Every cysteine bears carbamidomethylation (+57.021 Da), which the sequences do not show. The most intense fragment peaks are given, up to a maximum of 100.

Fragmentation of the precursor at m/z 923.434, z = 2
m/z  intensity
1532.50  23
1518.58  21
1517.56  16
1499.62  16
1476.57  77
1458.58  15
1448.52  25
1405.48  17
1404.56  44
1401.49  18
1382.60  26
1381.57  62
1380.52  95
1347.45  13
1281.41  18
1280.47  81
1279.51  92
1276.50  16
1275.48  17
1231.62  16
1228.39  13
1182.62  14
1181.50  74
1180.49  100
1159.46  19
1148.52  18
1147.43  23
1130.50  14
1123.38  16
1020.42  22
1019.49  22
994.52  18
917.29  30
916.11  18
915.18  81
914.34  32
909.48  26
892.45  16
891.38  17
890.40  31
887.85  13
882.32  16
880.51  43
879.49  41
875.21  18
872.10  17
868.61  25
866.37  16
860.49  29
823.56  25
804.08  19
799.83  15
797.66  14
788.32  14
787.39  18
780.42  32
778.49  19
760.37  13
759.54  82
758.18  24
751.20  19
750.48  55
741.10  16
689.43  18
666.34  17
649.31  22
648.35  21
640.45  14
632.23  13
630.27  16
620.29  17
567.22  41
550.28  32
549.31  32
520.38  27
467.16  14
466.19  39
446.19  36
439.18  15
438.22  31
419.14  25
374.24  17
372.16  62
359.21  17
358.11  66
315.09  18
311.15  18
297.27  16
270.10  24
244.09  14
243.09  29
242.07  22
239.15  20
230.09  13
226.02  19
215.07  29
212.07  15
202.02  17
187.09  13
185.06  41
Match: AASVHTVGEDTEETPHR[+10.0083] 0.99
Modifications: a heavy SILAC label on R17
Calculated mass: 1844.8528 Da
Intensity explained: 43%
Cleavages seen: 12 of 16
From protein: Ribonucleases P/MRP protein subunit POP1 (POP1, Q99575)
Protein's organism: Homo sapiens
Observed mass: 1844.853 Da
Residues whose order the peaks leave open: A2-S3, T11-E12, E13-T14, P15-H16
Fragment assignments:
  185.06 y1
  202.02 a3
  212.07 b3-H2O
  230.09 b3
  311.15 b4-H2O
  419.14 y3
  438.22 a5
  466.19 b5
  467.16 b5 iso1
  549.31 b6-H2O
  567.22 b6
  632.23 y5-NH3
  640.45 y11++
  648.35 b7-H2O
  649.31 y5
  666.34 b7
  759.54 y13++
  879.49 y7
  887.85 y16++
  914.34 precursor-H2O++
  915.18 precursor-NH3++
  994.52 y8
  1123.38 y9
  1180.49 y10
  1181.50 y10 iso1
  1279.51 y11
  1280.47 y11 iso1
  1380.52 y12
  1381.57 y12 iso1
  1499.62 y13-H2O
  1517.56 y13

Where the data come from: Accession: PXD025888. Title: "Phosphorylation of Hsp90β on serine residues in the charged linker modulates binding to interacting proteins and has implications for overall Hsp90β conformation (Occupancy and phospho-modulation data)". Sample origin: Homo sapiens. Acquisition was done on Orbitrap Fusion. Fragments were measured at unit resolution, so match them within 0.5 m/z.